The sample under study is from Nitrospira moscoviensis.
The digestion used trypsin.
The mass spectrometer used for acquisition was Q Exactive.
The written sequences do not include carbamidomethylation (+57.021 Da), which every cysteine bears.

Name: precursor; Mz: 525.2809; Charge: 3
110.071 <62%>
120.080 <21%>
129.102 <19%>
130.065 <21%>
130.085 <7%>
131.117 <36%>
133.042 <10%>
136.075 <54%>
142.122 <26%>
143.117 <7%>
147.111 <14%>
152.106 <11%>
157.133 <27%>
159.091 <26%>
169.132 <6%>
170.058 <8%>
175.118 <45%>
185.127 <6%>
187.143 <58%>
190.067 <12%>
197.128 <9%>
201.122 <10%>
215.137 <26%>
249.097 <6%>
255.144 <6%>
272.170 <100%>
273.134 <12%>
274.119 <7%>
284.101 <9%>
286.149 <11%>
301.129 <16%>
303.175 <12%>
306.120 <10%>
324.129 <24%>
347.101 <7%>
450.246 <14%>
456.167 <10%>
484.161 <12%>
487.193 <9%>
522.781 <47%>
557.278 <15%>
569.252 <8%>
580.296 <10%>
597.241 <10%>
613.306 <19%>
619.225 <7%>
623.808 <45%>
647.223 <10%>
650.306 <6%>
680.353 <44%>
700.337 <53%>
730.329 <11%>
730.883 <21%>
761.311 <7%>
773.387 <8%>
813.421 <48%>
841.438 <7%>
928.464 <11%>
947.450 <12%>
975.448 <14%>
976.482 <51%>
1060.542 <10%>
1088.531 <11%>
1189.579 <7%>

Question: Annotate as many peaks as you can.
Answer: 120.080 immonium F | 175.118 y1 | 187.143 a2 | 197.128 b2-18 | 215.137 b2 | 255.144 y2-17 | 272.170 y2 | 522.781 y9^2+ | 580.296 y10^2+ | 623.808 y11^2+ | 680.353 y12^2+ | 730.883 y13^2+ | 841.438 y7-17 | 928.464 y8-17

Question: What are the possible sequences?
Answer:
- LTISDVSGPFREPR [confident, 99%]
Probable co-eluting peptide: LCGEHYLSYFQR (3+), giving 274.119 b2 | 303.175 y2 | 450.246 y3 | 597.241 b5 | 613.306 y4 | 700.337 y5 | 813.421 y6 | 976.482 y7